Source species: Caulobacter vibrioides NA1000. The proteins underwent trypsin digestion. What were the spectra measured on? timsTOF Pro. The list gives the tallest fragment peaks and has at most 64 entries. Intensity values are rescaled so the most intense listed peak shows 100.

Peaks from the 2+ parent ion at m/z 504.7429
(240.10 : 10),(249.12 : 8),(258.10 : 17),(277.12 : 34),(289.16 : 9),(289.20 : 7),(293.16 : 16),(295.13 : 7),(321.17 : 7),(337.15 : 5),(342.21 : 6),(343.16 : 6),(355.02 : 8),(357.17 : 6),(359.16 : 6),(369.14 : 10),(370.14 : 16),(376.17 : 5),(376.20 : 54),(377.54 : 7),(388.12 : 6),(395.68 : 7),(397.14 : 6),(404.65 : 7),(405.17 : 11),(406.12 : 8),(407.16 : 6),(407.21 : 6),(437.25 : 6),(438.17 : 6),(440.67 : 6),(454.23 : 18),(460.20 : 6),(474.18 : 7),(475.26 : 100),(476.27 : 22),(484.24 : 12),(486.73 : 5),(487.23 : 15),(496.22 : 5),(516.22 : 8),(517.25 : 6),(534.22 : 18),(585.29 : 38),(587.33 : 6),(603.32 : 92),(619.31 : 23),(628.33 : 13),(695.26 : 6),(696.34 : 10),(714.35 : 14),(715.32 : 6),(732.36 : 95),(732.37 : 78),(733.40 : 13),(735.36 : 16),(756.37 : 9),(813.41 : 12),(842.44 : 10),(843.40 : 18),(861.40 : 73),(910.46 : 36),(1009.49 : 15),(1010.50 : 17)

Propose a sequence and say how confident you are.
FEEQVSGGR
Match confidence: 99%

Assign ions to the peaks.
249.12: a2 | 277.12: b2 | 289.16: y3 | 293.16: y6-H2O^2 | 376.20: y4 | 475.26: y5 | 496.22: precursor-NH3^2 | 516.22: b4-H2O | 534.22: b4 | 603.32: y6 | 714.35: y7-H2O | 732.36: y7 | 843.40: y8-H2O | 861.40: y8

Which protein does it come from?
TolQ protein (tolQ, A0A0H3CBC4), residues 58 to 66.

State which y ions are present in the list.
y3, y4, y5, y6, y7 and y8.